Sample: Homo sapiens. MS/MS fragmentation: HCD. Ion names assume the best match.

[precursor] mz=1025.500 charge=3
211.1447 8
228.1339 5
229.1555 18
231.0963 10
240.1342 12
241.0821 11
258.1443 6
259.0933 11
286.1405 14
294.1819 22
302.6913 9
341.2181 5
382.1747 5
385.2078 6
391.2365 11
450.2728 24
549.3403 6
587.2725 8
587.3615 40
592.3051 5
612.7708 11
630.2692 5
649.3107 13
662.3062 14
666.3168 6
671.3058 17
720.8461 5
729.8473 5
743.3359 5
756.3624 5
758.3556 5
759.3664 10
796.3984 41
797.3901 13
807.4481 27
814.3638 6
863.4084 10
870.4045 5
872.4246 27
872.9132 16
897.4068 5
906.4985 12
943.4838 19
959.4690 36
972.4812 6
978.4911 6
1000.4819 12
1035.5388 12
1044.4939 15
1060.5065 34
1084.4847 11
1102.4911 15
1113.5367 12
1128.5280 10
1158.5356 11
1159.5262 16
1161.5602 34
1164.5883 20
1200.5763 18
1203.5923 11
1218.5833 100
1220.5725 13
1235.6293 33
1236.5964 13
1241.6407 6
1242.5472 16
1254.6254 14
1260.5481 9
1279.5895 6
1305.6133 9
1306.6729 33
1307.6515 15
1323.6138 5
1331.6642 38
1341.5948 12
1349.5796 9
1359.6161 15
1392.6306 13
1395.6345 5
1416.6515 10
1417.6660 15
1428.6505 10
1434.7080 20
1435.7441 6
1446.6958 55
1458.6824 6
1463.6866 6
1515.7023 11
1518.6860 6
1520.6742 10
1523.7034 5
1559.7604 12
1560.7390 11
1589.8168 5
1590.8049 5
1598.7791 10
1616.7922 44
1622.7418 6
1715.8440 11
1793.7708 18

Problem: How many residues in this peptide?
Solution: Residue count: 28.

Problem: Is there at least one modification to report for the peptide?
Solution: Yes, the peptide has carbamidomethylation on C23.

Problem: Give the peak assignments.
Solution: y2 = 294.18 | y4 = 450.27 | y5 = 549.34 | y7 = 796.40 | y8 = 959.47 | y9 = 1060.51 | y10 = 1161.56 | y11 = 1218.58 | y12 = 1331.66 | y13 = 1446.70 | y14 = 1559.76 | y15 = 1616.79 | y16 = 1715.84 | b2 = 259.09 | b6 = 759.37 | b9 = 1102.49 | b10 = 1159.53 | b11 = 1260.55 | b12 = 1359.62 | b13 = 1458.68 | b13++ = 729.85 | b14 = 1515.70 | b14++ = 758.36 | b16++ = 872.42 | y11-H2O = 1200.58 | y15-H2O = 1598.78 | y19-NH3++ = 978.49 | b2-H2O = 241.08 | b9-H2O = 1084.48 | b11-H2O = 1242.55 | b12-H2O = 1341.59 | b12-H2O++ = 671.31 | b13-H2O++ = 720.85 | b16-H2O++ = 863.41 | a2 = 231.10 | int. KE-H2O = 240.13 | int. KE = 258.14 | int. GID = 286.14 | int. VGID = 385.21

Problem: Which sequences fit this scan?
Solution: EEEDKKEDVGTVVGIDLGTTYSC[+57.0215]VGVFK, probability 99%